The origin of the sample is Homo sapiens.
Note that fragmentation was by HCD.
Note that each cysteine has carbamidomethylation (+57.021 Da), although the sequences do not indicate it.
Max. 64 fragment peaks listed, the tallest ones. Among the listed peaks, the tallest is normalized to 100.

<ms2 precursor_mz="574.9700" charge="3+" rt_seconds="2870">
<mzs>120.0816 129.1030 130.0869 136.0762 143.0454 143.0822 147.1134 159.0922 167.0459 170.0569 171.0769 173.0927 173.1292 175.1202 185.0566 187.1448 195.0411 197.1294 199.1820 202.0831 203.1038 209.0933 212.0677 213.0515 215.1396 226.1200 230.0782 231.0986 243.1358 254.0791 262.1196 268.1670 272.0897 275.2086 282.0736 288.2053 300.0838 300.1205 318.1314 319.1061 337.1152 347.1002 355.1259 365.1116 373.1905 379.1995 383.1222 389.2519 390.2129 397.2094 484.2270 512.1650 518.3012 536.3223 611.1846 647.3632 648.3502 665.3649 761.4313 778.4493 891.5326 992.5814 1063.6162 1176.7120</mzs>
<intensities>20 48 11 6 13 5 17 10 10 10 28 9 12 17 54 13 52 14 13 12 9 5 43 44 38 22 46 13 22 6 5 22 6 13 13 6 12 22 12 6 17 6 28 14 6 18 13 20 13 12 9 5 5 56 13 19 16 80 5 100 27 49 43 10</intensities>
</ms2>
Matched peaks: y(1) +K at 147.1134, y(2) +K at 275.2086, y(3) +N at 389.2519, y(4) +F at 536.3223, y(5) +E at 665.3649, y(6) +I at 778.4493, y(7) +L at 891.5326, y(8) +T at 992.5814, y(9) +A at 1063.6162, y(10) +L at 1176.7120, b(2) +DN at 230.0782, y(1)-H2O at 129.1030, y(1)-NH3 at 130.0869, b(2)-H2O at 212.0677, b(2)-NH3 at 213.0515, b(3)-NH3 at 300.0838, a(2) at 202.0831, int. AT at 173.0927, int. TL-CO at 187.1448, int. TL-H2O at 197.1294, int. TE-CO at 203.1038, int. TL at 215.1396, int. TE at 231.0986, int. EL at 243.1358, int. FN at 262.1196, int. STE-H2O at 300.1205, int. STE at 318.1314, int. FNK at 390.2129, Imm-F at 120.0816
Best hit: DNSTELATLIEFNKK
Probability: 99%
Competing matches: none
Modified residues: none | Molecular formula: C75H123N19O27 | Monoisotopic mass: 1721.8836 Da | Precursor error: +2.7 ppm | Backbone bonds with an ion: 11 of 14 | From protein: Phospholipase B1, membrane-associated (PLB1, Q6P1J6) | Protein positions: 589-603